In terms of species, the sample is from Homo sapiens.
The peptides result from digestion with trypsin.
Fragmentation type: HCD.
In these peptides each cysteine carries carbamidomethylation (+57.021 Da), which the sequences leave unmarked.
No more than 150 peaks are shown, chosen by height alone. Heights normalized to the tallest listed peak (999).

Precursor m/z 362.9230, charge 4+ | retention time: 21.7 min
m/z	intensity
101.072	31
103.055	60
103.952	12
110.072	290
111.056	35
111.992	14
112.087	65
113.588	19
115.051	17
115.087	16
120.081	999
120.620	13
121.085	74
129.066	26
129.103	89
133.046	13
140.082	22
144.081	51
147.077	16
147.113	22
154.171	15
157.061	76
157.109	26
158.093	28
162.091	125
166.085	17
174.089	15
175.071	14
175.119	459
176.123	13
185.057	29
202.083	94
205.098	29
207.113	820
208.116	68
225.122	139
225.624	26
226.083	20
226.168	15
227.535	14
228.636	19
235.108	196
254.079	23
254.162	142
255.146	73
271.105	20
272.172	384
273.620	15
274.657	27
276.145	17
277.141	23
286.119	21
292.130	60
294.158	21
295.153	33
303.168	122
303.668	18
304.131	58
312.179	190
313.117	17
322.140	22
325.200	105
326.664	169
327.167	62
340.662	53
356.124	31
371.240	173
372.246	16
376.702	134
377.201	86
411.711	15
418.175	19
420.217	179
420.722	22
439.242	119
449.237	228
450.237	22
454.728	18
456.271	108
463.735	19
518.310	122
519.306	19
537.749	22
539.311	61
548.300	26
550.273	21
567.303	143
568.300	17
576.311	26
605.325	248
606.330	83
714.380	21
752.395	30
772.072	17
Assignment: SFSNSSSFGVHHR
P(correct): 0.99
Mods: none
Formula: C62H89N21O20
Bonds covered: 10 of 12
Protein: Zinc finger protein 691 (ZNF691, Q5VV52)
Location: 235-247
Taxon: Homo sapiens
Order not shown by the fragments: S1-F2, N4-S5
Annotation: immonium H 110.07 | immonium R-NH3 112.09 | immonium F 120.08 | immonium F isotope 121.09 | internal SS-CO 147.08 | internal SS-H2O 157.06 | y1-H2O 157.11 | y1-NH3 158.09 | internal SN-CO 174.09 | internal SS 175.07 | y1 175.12 | y1 isotope 176.12 | internal SN 202.08 | internal FG 205.10 | a2 207.11 | a2 isotope 208.12 | y3 2+ 225.12 | y3 2+ isotope 225.62 | b2 235.11 | y4 2+ 274.66 | internal SFG 292.13 | internal GVH 294.16 | y2-NH3 295.15 | y5 2+ 303.17 | y5 2+ isotope 303.67 | b3-H2O 304.13 | y2 312.18 | b3 322.14 | y6 2+ 376.70 | y6 2+ isotope 377.20 | b4-H2O 418.18 | y7 2+ 420.22 | y7 2+ isotope 420.72 | y3 449.24 | y3 isotope 450.24 | y8-H2O 2+ 454.73 | y8 2+ 463.74 | y5 605.33 | y5 isotope 606.33 | y6 752.40